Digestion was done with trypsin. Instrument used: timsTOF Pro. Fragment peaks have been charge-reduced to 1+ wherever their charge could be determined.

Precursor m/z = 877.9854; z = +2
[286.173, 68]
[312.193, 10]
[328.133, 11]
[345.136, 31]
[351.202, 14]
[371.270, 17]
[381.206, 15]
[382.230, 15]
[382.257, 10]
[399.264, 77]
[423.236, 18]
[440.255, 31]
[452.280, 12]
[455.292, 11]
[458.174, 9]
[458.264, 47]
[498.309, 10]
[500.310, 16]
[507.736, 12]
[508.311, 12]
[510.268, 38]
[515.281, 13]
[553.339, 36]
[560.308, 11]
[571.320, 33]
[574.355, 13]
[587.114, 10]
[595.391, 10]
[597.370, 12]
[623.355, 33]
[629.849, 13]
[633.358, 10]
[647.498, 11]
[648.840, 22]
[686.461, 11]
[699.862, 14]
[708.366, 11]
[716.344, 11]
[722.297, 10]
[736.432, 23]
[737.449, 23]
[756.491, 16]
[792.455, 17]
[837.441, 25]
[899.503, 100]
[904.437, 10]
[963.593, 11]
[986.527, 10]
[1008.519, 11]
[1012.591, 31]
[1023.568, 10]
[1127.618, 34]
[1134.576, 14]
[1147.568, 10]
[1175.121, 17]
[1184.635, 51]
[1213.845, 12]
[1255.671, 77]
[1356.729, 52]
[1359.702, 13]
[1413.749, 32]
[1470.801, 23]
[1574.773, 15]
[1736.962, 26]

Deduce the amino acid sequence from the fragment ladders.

A neutral mass of 1753.956 Da follows from the precursor at m/z 877.9854 with charge 2+.

Series: y; read from: C-terminus; start: water plus a proton (19.018):
y? 423.236: +404.218 = a stretch of undetermined residues
y? 510.268: +87.032 = S
y? 623.355: +113.087 = L/I
y? 736.432: +113.077 = L/I
y? 899.503: +163.071 = Y
y? 1012.591: +113.088 = L/I
y? 1127.618: +115.027 = D
y? 1184.635: +57.017 = G
y? 1255.671: +71.036 = A
y? 1356.729: +101.058 = T
Taking the last y ion from MH+ leaves 398.23 = a stretch of undetermined residues

The b-ion series, read from the N-terminus, with a start of 1.007 (one proton):
b? 286.173: +285.166 = possibly V + W
b? 399.264: +113.091 = L/I
b? 500.310: +101.046 = T

That gives [285.166 Da]LTAGDLYLLS[404.218 Da]; these steps do not settle the rest. I and L are not distinguished.

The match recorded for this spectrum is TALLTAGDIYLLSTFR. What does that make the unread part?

Gap 285.166 -> TAL (285.169)
Gap 404.218 -> TFR (404.217)
Whole peptide: calculated 1753.961 Da, measured 1753.956.

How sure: 0.99
Marked peaks: 286.173 (b3), 371.270 (a4), 399.264 (b4), 423.236 (y3), 500.310 (b5), 510.268 (y4), 553.339 (b6-H2O), 623.355 (y5), 736.432 (y6), 899.503 (y7), 1012.591 (y8), 1127.618 (y9), 1184.635 (y10), 1255.671 (y11), 1356.729 (y12)